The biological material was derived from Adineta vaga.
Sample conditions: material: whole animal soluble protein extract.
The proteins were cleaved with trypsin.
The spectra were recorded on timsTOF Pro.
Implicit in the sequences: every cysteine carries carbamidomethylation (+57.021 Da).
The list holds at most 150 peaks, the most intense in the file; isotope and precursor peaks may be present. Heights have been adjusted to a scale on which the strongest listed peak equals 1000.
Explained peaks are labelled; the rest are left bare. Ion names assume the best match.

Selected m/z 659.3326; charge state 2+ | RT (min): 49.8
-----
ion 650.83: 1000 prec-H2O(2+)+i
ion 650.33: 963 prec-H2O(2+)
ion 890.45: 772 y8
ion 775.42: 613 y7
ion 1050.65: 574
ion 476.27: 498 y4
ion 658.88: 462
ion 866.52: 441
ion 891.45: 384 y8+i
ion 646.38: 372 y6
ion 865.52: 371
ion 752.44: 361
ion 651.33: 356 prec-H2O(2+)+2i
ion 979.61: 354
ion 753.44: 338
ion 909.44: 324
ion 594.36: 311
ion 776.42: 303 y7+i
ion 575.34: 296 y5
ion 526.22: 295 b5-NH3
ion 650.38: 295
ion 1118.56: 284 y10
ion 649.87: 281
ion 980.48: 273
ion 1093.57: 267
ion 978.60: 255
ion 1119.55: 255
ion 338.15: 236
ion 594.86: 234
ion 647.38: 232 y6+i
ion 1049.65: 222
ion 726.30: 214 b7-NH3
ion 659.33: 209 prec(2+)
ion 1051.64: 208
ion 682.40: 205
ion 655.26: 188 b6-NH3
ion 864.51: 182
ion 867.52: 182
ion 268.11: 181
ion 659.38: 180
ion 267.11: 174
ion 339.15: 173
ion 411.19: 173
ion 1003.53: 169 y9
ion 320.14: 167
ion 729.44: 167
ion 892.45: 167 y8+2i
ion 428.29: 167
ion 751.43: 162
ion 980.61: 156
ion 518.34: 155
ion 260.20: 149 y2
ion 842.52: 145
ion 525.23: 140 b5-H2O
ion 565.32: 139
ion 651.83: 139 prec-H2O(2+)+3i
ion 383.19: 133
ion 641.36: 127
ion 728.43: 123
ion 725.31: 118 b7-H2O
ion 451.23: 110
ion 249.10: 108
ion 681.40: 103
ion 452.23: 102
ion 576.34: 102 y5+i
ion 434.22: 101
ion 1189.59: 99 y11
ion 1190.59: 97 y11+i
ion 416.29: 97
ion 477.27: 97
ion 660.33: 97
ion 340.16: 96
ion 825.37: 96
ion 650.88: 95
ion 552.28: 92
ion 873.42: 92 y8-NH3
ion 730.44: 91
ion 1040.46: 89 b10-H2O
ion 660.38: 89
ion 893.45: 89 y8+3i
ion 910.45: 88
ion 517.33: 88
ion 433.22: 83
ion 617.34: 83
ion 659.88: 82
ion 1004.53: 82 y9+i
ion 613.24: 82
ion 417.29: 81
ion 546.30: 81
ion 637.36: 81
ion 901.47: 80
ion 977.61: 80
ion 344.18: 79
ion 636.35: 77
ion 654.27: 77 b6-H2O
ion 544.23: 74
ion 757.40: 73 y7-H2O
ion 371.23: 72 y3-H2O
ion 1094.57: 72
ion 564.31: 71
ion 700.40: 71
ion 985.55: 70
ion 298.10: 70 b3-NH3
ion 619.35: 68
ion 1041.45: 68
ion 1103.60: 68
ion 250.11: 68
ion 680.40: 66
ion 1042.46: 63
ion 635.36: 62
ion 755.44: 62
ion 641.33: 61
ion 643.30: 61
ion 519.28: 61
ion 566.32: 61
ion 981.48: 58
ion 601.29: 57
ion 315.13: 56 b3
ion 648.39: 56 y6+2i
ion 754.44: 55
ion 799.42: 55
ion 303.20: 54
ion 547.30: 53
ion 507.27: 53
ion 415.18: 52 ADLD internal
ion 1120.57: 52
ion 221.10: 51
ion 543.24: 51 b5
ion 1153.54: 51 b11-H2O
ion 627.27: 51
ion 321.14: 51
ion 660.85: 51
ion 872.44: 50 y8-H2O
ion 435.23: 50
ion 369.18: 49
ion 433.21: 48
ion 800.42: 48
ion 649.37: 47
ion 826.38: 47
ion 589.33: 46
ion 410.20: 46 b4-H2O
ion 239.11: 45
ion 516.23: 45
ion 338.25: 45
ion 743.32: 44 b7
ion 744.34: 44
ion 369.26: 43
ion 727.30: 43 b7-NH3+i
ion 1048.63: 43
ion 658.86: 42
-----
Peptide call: QADLDEAVSELK
Reliability: very high, 99%
Formula: C55H92N14O23 | Theoretical neutral mass: 1316.6460 Da | Error: +3.5 ppm | Share of listed intensity explained: 40% | Neutral mass: 1316.651 Da
Likely co-fragmented peptide: EHALLAYTLGVK/2 at m/z 657.87, with b2 267.11, y3 303.20, b3 338.15, y4 416.29, b4 451.23, y5 517.33, b5 564.31, b6 635.36, y8 864.51